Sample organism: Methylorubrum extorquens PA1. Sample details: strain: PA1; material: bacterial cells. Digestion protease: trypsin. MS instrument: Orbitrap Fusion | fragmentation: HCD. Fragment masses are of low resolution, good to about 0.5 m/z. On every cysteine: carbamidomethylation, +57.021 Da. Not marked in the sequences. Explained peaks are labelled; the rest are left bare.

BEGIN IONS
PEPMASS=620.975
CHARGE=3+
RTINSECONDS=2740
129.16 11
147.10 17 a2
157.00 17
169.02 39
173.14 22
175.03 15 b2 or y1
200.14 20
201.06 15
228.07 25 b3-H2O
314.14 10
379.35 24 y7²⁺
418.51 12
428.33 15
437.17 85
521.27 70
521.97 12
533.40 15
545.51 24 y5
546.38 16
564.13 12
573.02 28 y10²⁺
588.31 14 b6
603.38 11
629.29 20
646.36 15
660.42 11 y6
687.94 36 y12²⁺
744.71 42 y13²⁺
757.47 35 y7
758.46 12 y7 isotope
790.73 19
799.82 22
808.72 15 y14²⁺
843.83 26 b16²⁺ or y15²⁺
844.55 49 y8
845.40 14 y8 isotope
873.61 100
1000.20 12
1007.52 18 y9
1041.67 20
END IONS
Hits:
1. SSAQITEHYSPDTLVGR | 0.99
PTMs: none | Molecular formula: C79H125N23O29 | Theoretical neutral mass: 1859.9014 Da | Bonds covered: 10 of 16 | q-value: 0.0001 | Measured neutral mass: 1859.903 Da